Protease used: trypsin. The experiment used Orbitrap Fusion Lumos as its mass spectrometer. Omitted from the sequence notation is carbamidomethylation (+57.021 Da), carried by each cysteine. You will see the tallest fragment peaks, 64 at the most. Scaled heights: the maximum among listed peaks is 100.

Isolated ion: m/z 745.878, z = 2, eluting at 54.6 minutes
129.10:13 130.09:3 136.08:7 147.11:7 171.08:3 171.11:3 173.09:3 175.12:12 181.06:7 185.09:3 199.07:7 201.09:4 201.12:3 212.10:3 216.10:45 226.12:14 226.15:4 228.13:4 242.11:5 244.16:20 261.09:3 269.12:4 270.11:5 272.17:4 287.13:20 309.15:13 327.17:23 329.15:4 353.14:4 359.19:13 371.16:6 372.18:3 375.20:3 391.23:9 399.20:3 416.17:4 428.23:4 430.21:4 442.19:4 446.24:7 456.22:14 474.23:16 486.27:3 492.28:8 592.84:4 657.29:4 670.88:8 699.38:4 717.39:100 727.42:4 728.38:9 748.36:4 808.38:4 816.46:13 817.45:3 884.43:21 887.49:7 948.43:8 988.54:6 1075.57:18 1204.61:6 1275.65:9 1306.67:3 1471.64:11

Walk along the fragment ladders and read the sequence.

The 2+ precursor ion, m/z 745.878, has neutral mass 1489.741 Da.

y ladder, starting at 19.018 for water plus a proton, read from the C-terminus:
y1 147.11: +128.09 = K
y2 244.16: +97.05 = P
y3 391.23: +147.07 = F
y4 492.28: +101.05 = T
y6 717.39: +225.11 = perhaps P + Q (order unknown)
y7 816.46: +99.07 = V
y8 887.49: +71.03 = A
y9 988.54: +101.05 = T
y10 1075.57: +87.03 = S
y11 1204.61: +129.04 = E
y12 1275.65: +71.04 = A
Last y ion to whole peptide (MH+): 215.10 = perhaps N + T, or Q + S (order unknown)

b series read N-terminus first; origin at a proton (1.007):
b2 216.10: +215.09 = perhaps N + T, or Q + S (order unknown)
b3 287.13: +71.03 = A
b4 416.17: +129.04 = E

These singly charged ions give only part of the sequence: {215.09}AESTAV{225.11}TFPK.

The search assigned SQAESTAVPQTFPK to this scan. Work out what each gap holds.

SQ accounts for the 215.09 gap (calc. 215.091).
PQ accounts for the 225.11 gap (calc. 225.111).
Calculated mass 1489.741 Da; observed 1489.741 Da.

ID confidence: almost certain, 99%
Peak annotations:
y1-H2O: 129.10
y1-NH3: 130.09
y1: 147.11
int AV: 171.11
int TA: 173.09
b2-NH3: 199.07
int AE: 201.09
b2: 216.10
int PQ: 226.12
y2-H2O: 226.15
y2: 244.16
b3-H2O: 269.12
b3-NH3: 270.11
b3: 287.13
int PQT-H2O: 309.15
int PQT: 327.17
int QAE: 329.15
int STAV: 359.19
y3: 391.23
b4: 416.17
int PQTF: 474.23
y4: 492.28
y6-H2O: 699.38
y6: 717.39
y7: 816.46
y8: 887.49
y9: 988.54
y10: 1075.57
y11: 1204.61
y12: 1275.65